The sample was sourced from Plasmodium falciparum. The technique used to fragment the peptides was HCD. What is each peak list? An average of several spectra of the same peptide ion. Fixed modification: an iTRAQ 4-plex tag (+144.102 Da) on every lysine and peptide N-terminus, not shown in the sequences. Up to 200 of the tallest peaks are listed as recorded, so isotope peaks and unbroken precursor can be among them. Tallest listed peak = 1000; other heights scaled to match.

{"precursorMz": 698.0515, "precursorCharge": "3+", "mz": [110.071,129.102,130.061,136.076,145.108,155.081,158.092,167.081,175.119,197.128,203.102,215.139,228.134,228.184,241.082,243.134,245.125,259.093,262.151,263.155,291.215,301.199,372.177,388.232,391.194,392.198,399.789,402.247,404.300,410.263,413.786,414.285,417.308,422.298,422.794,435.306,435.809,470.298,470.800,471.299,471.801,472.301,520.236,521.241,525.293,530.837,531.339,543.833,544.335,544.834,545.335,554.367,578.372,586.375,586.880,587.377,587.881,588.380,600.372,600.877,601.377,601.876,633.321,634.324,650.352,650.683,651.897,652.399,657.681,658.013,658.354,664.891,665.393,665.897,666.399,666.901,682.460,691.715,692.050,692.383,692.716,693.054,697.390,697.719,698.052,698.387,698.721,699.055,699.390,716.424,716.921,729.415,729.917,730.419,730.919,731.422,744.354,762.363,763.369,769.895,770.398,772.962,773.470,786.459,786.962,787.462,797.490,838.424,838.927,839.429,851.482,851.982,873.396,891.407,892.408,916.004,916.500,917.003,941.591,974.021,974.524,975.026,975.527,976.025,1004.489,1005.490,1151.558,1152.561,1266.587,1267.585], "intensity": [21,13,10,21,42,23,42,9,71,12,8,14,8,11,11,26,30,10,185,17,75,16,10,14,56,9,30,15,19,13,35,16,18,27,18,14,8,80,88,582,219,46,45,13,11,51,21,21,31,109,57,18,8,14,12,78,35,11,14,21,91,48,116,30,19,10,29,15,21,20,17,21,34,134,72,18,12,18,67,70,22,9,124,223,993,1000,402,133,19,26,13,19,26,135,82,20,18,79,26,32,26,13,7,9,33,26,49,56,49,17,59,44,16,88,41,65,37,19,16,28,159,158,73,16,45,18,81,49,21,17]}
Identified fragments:
175.12,y1 +R
262.15,y2 +S
391.19,y3 +E
520.24,y4 +E
633.32,y5 +L
762.36,y6 +E
891.41,y7 +E
1004.49,y8 +L
1151.56,y9 +F
1266.59,y10 +D
769.90,y11 2+ +K
838.42,y12 2+ +H
417.31,b1 +K
554.37,b2 +H
413.79,b3 2+ +K
941.59,b4 +D
471.30,b4 2+
544.83,b5 2+ +F
601.38,b6 2+ +L
665.90,b7 2+ +E
730.42,b8 2+ +E
786.96,b9 2+ +L
851.48,b10 2+ +E
916.00,b11 2+ +E
158.09,y1-NH3
245.13,y2-NH3
744.35,y6-H2O
873.40,y7-H2O
692.05,prec-H2O 3+
698.05,prec 3+
215.14,internal-LE-CO
241.08,internal-EE-H2O
243.13,internal-LE
259.09,internal-EE
372.18,internal-LEE
388.23,internal-KD
410.26,internal-HK
525.29,internal-HKD
110.07,imm(H)
145.11,intact tag
263.16,y2 iso1
392.20,y3 iso1
414.29,b3 2+ iso1
471.80,b4 2+ iso1
472.30,b4 2+ iso2
521.24,y4 iso1
545.34,b5 2+ iso1
601.88,b6 2+ iso1
634.32,y5 iso1
666.40,b7 2+ iso1
666.90,b7 2+ iso2
692.38,prec-H2O 3+ iso1
692.72,prec-H2O 3+ iso2
693.05,prec-H2O 3+ iso3
698.39,prec 3+ iso1
698.72,prec 3+ iso2
699.06,prec 3+ iso3
730.92,b8 2+ iso1
731.42,b8 2+ iso2
763.37,y6 iso1
770.40,y11 2+ iso1
787.46,b9 2+ iso1
838.93,y12 2+ iso1
839.43,y12 2+ iso2
851.98,b10 2+ iso1
892.41,y7 iso1
916.50,b11 2+ iso1
917.00,b11 2+ iso2
1005.49,y8 iso1
1152.56,y9 iso1
1267.59,y10 iso1
Matches:
* KHKDFLEELEESR	99%
Calculated monoisotopic mass: 2091.1326 Da | Intensity explained: 76% | Cleavages seen: 12 of 12